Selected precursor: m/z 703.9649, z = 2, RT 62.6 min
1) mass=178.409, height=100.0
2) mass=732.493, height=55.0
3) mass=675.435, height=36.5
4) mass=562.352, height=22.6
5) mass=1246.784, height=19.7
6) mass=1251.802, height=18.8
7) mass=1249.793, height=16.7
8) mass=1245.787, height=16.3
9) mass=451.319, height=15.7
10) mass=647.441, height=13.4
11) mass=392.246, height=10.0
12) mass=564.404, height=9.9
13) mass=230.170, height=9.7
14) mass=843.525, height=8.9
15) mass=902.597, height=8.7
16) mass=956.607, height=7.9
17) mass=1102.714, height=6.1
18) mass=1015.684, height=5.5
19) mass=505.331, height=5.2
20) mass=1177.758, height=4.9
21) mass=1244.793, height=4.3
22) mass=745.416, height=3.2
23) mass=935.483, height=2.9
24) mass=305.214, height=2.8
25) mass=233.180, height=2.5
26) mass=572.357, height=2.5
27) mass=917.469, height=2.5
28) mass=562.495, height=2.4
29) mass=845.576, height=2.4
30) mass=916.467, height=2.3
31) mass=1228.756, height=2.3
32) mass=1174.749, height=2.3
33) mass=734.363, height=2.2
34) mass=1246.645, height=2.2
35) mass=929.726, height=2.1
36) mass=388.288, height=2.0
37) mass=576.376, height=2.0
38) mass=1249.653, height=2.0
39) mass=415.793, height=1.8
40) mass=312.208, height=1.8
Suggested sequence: (tmtpro)-SLGLPALK(tmtpro)
Match probability: 0.99
PTMs: a TMTpro tag on the N-terminus and a TMTpro tag on K8
Share of listed intensity explained: 46%
Cleavages seen: 6 of 7
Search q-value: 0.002
Protein: ADP-ribosylation factor-like protein 1 (ARL1, P40616)
Organism: Homo sapiens
Precursor neutral mass: 1405.915 Da
Specificity: one end was not made by the enzyme
Annotation: 451.319 [y1] | 564.404 [y2] | 732.493 [y4] | 845.576 [y5] | 902.597 [y6] | 1015.684 [y7] | 392.246 [b1] | 505.331 [b2] | 562.352 [b3] | 675.435 [b4] | 843.525 [b6] | 956.607 [b7] | 647.441 [a4] | 305.214 [whole tag]

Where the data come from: The origin of the sample is Homo sapiens. The sample: strain: HCT116; material: cell lysate; extract: soluble fraction after 48-58 °C heat gradient; multiplexed treatments: water control, O-acetyl-ADP-ribose, ADP-ribose, nicotinamide, NAD, AMP (1 mM each). The digest was prepared with trypsin. Peptides were fragmented with HCD and the spectra were recorded on Orbitrap Fusion Lumos.